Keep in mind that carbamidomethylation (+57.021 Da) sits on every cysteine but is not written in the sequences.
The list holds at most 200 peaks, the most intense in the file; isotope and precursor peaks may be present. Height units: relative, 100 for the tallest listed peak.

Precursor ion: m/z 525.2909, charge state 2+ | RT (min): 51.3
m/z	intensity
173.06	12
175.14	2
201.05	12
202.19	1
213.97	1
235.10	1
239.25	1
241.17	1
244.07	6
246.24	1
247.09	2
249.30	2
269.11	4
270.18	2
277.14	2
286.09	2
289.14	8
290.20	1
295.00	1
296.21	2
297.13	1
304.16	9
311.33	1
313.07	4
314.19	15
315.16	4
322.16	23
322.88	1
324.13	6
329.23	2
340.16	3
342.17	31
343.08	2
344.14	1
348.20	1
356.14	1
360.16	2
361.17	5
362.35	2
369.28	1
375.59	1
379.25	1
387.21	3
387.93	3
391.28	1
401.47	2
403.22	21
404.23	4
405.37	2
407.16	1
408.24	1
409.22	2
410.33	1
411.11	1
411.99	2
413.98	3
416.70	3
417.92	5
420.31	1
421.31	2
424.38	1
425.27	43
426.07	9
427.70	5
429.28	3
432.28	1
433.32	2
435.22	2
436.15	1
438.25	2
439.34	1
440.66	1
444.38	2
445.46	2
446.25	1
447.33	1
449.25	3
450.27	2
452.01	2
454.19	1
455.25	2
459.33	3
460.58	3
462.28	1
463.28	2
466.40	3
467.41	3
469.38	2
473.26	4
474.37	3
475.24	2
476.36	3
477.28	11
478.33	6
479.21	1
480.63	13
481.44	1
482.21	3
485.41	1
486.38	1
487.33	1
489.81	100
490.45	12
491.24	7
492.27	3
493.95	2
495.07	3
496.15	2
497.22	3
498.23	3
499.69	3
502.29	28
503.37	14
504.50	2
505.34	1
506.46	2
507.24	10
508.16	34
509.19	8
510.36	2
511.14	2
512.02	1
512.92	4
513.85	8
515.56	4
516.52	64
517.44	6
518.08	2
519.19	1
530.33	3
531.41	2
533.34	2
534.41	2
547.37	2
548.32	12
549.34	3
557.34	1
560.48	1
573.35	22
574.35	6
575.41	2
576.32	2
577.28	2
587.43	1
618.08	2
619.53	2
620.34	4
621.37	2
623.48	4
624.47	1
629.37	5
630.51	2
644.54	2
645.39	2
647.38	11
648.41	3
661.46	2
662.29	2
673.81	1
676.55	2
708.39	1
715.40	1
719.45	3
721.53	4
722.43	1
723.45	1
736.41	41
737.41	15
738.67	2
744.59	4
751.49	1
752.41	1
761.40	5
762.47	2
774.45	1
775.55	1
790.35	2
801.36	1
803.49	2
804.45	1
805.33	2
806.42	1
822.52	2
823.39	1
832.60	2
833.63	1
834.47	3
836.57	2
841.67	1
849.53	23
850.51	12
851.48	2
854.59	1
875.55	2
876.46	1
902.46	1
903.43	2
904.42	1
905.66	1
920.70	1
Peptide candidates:
* SIIYAVNNR 99%
PTMs: none
Molecular formula: C46H76N14O14
Cleavages seen: 6 of 8
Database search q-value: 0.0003
Species: Thermaerobacillus caldiproteolyticus
Observed mass: 1048.567 Da
Order not fixed by the main ion series: S1-I2, N8-R9
Peaks accounted for:
* 516.52 = parent-H2O++
* 425.27 = y7++
* 736.41 = y6
* 502.29 = y4
* 849.53 = y7
* 573.35 = y5
* 403.22 = y3
* 314.19 = b3
* 737.41 = y6 M+1
* 850.51 = y7 M+1
* 201.05 = b2
* 173.06 = a2
* 548.32 = b5
* 647.38 = b6
* 477.28 = b4
* 289.14 = y2
* 574.35 = y5 M+1
* 629.37 = b6-H2O
* 761.40 = b7
* 404.23 = y3 M+1
* 530.33 = b5-H2O
* 459.33 = b4-H2O
* 648.41 = b6 M+1
* 549.34 = b5 M+1
* 630.51 = b6-H2O M+1
* 762.47 = b7 M+1

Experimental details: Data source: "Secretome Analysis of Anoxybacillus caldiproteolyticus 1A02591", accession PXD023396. Source organism: Thermaerobacillus caldiproteolyticus. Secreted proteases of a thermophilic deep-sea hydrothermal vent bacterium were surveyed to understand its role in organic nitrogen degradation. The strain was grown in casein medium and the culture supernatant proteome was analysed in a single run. Culture supernatant after 12 h at 55°C in casein medium; proteins precipitated with TCA/acetone, denatured in guanidine-HCl, reduced, alkylated, trypsin digested, ZipTip C18 desalted; LC-MS/MS on LTQ Orbitrap Elite. Sample details: strain: 1A02591; material: culture supernatant (secretome); medium: casein medium (0.3% casein, 0.2% yeast extract, artificial seawater, pH 7.5); time: 12 h growth at 55°C; extract: TCA/acetone precipitated proteins, trypsin digest; genome: JAEILW000000000. Enzyme: trypsin. Tandem mass spectra were obtained on LTQ Orbitrap Elite by means of CID fragmentation. Fragment tolerance: 0.5 m/z.